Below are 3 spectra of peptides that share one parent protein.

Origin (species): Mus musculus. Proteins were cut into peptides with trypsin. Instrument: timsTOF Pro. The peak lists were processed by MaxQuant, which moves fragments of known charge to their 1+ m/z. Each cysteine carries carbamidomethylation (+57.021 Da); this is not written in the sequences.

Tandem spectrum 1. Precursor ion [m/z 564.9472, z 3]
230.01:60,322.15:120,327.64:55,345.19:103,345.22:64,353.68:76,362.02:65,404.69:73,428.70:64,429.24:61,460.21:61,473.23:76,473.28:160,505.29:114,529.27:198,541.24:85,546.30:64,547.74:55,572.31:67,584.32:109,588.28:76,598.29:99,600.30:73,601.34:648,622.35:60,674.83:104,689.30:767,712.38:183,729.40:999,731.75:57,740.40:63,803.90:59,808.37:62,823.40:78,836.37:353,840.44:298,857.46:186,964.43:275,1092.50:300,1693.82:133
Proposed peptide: STRPSCFQQQQGLR [almost certain]
Fragment annotation: 345.22 y3, 473.28 y4, 601.34 y5, 729.40 y6, 857.46 y7, 429.24 y7^2, 674.83 y11^2, 345.19 b3, 529.27 b5, 689.30 b6, 836.37 b7, 964.43 b8, 1092.50 b9, 584.32 y5-17, 712.38 y6-17, 840.44 y7-17, 808.37 a7

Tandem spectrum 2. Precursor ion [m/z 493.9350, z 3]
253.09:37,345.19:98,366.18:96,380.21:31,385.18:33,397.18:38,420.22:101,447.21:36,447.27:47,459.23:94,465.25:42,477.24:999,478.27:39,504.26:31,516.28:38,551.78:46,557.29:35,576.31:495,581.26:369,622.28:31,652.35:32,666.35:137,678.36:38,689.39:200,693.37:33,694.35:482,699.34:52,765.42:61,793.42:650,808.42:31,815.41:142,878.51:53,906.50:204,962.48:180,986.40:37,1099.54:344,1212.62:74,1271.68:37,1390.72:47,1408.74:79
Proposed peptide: APVLHFYVRPSGH [almost certain]
Fragment annotation: 397.18 y4, 652.35 y6, 815.41 y7, 962.48 y8, 1099.54 y9, 1212.62 y10, 1408.74 y12

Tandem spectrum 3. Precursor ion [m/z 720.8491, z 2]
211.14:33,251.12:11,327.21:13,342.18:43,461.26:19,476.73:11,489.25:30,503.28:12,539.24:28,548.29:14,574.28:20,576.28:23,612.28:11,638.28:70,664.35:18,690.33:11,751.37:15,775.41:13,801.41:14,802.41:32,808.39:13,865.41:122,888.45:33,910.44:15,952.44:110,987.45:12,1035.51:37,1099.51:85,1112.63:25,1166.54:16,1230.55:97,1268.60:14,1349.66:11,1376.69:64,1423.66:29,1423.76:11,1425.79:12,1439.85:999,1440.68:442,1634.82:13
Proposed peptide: PIMFSGGIGSM(ox)EAK [almost certain]
Fragment annotation: 638.28 y6, 751.37 y7, 808.39 y8, 865.41 y9, 952.44 y10, 476.73 y10^2, 1099.51 y11, 1230.55 y12, 211.14 b2, 342.18 b3, 489.25 b4, 576.28 b5, 690.33 b7, 574.28 y6-64, 801.41 y9-64, 888.45 y10-64, 1035.51 y11-64, 1166.54 y12-64, 461.26 a4, 548.29 a5, 1440.68 parent

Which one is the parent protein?
Phosphoribosylformylglycinamidine synthase (Pfas, Q5SUR0).

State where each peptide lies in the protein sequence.
APVLHFYVRPSGH (2-14), STRPSCFQQQQGLR (289-302), PIMFSGGIGSMEAK (423-436).

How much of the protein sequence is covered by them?
Coverage = 41/1337 residues = 3%.